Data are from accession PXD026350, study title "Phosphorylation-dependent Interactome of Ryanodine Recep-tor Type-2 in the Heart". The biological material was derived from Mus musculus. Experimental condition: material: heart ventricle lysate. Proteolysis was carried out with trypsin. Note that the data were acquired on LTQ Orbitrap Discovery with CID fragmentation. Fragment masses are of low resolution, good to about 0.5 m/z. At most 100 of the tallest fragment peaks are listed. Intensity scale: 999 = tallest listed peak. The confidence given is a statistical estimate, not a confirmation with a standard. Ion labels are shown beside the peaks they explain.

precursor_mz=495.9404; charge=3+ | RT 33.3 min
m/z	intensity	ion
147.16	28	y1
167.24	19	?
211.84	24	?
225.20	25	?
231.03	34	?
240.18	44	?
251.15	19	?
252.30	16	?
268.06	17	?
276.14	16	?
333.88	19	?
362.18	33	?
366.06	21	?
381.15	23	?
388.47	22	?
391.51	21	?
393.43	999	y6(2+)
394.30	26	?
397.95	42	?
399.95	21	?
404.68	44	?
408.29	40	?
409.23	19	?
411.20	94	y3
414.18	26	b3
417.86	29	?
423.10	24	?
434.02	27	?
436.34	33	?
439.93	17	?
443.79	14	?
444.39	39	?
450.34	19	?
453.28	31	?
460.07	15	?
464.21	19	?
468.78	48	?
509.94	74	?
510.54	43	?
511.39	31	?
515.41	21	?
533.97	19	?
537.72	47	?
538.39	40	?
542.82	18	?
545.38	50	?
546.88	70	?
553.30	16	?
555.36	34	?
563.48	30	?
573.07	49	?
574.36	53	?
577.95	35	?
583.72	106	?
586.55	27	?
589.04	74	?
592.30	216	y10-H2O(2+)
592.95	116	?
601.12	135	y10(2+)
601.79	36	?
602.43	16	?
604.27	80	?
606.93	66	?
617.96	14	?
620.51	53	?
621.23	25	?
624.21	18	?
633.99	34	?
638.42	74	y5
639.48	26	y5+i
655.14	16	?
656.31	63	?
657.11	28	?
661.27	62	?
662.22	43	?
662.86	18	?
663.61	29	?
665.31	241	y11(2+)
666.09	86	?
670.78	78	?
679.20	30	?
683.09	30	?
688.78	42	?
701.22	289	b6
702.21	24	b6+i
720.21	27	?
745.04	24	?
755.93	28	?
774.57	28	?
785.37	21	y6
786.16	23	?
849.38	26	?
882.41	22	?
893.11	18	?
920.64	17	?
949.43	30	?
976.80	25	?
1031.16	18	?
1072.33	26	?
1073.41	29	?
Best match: (+57.02)-VKETADFKVYTK, probability 90%
PTMs: carbamidomethylation on the N-terminus
Molecular formula: C68H108N16O21
Monoisotopic mass: 1484.7875 Da
Intensity explained: 42%
Bonds covered: 7 of 11
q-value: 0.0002
Source protein: Filamin-A (Flna, Q8BTM8)
Species: Mus musculus
Residues whose order the peaks leave open: T4-D6, K8-V9, Y10-T11